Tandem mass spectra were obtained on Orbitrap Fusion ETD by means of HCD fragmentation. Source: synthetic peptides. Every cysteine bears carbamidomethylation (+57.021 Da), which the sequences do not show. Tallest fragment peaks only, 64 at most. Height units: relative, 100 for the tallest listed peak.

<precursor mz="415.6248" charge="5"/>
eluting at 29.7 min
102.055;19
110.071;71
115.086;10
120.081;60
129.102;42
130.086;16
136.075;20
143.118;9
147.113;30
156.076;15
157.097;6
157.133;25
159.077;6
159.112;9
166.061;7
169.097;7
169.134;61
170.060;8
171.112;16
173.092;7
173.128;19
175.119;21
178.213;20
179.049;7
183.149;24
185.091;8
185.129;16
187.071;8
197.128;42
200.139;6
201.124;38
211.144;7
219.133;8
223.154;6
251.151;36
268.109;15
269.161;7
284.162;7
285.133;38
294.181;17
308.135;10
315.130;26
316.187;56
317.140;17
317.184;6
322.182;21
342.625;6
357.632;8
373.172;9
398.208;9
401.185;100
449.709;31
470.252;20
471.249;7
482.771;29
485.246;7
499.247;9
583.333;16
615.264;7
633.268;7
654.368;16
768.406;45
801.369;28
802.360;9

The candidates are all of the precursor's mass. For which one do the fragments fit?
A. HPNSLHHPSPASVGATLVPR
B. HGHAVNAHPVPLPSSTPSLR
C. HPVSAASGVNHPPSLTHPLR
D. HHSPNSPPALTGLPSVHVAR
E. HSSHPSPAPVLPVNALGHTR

The answer is E.

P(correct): 0.99
Fragment annotation: 110.071 imm H, 175.119 y(1), 308.135 b(6)-H2O^2+, 317.140 b(6)^2+, 322.182 y(9)^3+, 401.185 b(8)^2+, 449.709 b(9)^2+, 470.252 y(4), 471.249 y(4) isotope, 482.771 y(9)^2+, 499.247 b(10)^2+, 583.333 y(5), 615.264 b(6)-H2O, 633.268 b(6), 654.368 y(6), 768.406 y(7), 801.369 b(8), 802.360 b(8) isotope